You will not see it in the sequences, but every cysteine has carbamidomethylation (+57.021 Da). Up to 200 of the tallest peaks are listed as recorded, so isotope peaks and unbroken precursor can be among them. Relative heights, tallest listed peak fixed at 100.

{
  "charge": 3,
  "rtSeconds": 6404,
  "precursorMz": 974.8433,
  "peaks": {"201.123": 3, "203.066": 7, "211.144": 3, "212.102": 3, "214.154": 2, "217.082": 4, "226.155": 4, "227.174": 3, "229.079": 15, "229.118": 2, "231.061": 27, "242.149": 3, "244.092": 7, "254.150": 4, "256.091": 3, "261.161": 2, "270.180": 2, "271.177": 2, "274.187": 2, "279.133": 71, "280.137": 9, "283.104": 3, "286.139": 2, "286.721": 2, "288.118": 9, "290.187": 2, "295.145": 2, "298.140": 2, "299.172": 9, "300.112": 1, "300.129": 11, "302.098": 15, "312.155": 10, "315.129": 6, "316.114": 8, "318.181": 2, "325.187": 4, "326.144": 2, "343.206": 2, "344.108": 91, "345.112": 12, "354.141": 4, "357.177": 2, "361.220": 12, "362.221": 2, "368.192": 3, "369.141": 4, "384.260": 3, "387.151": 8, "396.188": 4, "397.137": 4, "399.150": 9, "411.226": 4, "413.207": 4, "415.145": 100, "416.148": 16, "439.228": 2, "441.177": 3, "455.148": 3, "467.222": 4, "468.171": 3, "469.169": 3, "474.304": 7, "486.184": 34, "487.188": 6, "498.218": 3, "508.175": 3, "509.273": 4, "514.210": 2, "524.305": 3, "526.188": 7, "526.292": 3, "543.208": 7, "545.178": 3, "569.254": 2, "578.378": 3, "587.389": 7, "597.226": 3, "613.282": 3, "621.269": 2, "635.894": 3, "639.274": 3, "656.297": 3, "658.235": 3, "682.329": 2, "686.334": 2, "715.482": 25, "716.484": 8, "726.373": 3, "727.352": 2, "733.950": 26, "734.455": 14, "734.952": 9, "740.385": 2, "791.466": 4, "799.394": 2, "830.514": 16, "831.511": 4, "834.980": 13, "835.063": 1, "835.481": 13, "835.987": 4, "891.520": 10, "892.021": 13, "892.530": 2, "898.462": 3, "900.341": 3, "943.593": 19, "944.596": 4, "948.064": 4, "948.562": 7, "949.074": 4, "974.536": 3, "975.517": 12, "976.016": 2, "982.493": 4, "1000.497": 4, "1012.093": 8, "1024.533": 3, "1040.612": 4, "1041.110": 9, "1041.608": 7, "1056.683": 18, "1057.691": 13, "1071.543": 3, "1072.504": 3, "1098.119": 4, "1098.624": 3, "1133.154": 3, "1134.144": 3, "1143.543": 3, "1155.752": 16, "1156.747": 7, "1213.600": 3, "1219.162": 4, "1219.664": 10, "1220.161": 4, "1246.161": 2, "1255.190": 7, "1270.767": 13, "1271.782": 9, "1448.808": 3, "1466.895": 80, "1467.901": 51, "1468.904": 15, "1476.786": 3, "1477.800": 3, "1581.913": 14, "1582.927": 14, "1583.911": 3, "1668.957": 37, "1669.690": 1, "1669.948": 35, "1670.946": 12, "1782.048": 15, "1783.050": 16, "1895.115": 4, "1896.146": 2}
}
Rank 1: (+42.01)-ADDAAGDANGGALLSDPVDVIIDKLLSVR [confident, 99%]
PTMs: acetylation on the N-terminus
Calculated mass: 2921.4982 Da
Mass error: +3.4 ppm
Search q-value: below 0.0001
From protein: Serine/threonine-protein phosphatase (PHATRDRAFT_50645, B7FRF1)
Location: 2-30
Organism: Phaeodactylum tricornutum
Residues whose order the peaks leave open: A1-D2, A8-N9, G11-A12, P17-V18, V28-R29
Identified fragments:
* 274.187 = y2
* 361.220 = y3
* 474.304 = y4
* 587.389 = y5
* 715.482 = y6
* 830.514 = y7
* 943.593 = y8
* 1056.683 = y9
* 1155.752 = y10
* 578.378 = y10++
* 1270.767 = y11
* 635.894 = y11++
* 1466.895 = y13
* 733.950 = y13++
* 1581.913 = y14
* 791.466 = y14++
* 1668.957 = y15
* 834.980 = y15++
* 1782.048 = y16
* 891.520 = y16++
* 1895.115 = y17
* 948.064 = y17++
* 1012.093 = y19++
* 1040.612 = y20++
* 1133.154 = y22++
* 1219.162 = y24++
* 229.079 = b2
* 344.108 = b3
* 415.145 = b4
* 486.184 = b5
* 543.208 = b6
* 658.235 = b7
* 900.341 = b10
* 343.206 = y3-H2O
* 1246.161 = y25-NH3++
* 397.137 = b4-H2O
* 468.171 = b5-H2O
* 316.114 = a3
* 387.151 = a4
* 201.123 = int. LS
* 203.066 = int. SD
* 227.174 = int. LL
* 229.118 = int. ID
* 231.061 = int. DD
* 242.149 = int. GAL
* 244.092 = int. AGD
* 299.172 = int. GGAL
* 300.129 = int. ANGG
* 302.098 = int. DDA
* 312.155 = int. DPV
* 315.129 = int. DAAG
* 411.226 = int. PVDV
* 524.305 = int. PVDVI
* 345.112 = b3 isotope
* 362.221 = y3 isotope
* 416.148 = b4 isotope
* 487.188 = b5 isotope
* 716.484 = y6 isotope
* 734.455 = y13++ isotope
* 734.952 = y13++ 2nd isotope
* 831.511 = y7 isotope
* 835.481 = y15++ isotope
* 835.987 = y15++ 2nd isotope
* 892.021 = y16++ isotope
* 892.530 = y16++ 2nd isotope
* 944.596 = y8 isotope
* 948.562 = y17++ isotope
* 1041.110 = y20++ isotope
* 1041.608 = y20++ 2nd isotope
* 1057.691 = y9 isotope
* 1156.747 = y10 isotope
* 1219.664 = y24++ isotope
* 1220.161 = y24++ 2nd isotope
* 1467.901 = y13 isotope
* 1468.904 = y13 2nd isotope
* 1582.927 = y14 isotope
* 1669.948 = y15 isotope
* 1670.946 = y15 2nd isotope
* 1783.050 = y16 isotope

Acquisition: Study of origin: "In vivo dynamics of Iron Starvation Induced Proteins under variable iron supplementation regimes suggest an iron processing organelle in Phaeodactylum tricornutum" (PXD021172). Species sampled: Phaeodactylum tricornutum. Conditions of this sample: material: cells. The digest was prepared with trypsin. MS instrument: Q Exactive Plus.